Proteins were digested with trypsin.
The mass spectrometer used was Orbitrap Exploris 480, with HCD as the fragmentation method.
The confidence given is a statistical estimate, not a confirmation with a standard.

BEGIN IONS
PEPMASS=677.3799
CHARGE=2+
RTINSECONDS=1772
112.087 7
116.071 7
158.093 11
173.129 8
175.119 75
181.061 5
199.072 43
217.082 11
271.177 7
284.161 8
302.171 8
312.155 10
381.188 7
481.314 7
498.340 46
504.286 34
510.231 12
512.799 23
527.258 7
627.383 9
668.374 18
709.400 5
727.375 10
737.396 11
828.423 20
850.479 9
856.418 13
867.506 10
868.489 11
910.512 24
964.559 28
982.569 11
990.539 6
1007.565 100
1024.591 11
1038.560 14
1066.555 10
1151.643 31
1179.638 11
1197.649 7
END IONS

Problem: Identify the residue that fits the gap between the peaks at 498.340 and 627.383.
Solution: Spacing 129.043 -> glutamate (E), residue mass 129.043.

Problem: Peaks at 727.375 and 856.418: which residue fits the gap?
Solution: The residue mass of glutamate (E) is 129.043, which matches the gap of 129.043.

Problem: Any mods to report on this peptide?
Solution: Yes, the peptide bears acetylation on the N-terminus.

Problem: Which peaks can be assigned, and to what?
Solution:
175.119	y1 +R
498.340	y4 +PLL
627.383	y5 +E
1024.591	y9
512.799	y9++
217.082	b2 +[Acetyl]-SS
727.375	b7
856.418	b8 +E
1066.555	b10 +PL
1179.638	b11 +L
158.093	y1-NH3
271.177	y2-NH3
481.314	y4-NH3
910.512	y8-NH3
1007.565	y9-NH3
504.286	y9-NH3++
199.072	b2-H2O
312.155	b3-H2O
302.171	a3
828.423	a8
1038.560	a10
1151.643	a11
668.374	parent-H2O++
527.258	int PGSRE
112.087	imm R-NH3

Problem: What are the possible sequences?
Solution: [Acetyl]-SSLPGSREPLLR
Confidence in the match: 99%

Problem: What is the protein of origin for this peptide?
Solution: N-acyl-aromatic-L-amino acid amidohydrolase (carboxylate-forming) (Acy3, Q91XE4), residues 2 to 13.

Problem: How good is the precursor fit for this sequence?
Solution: Expected m/z 677.3779; deviation +3.0 ppm.

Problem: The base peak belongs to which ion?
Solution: The ion y9-NH3 gives the peak at m/z 1007.565; it corresponds to the last 9 residues (PGSREPLLR), charge 1+ after loss of ammonia.

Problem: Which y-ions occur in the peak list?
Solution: y1, y4, y5 and y9.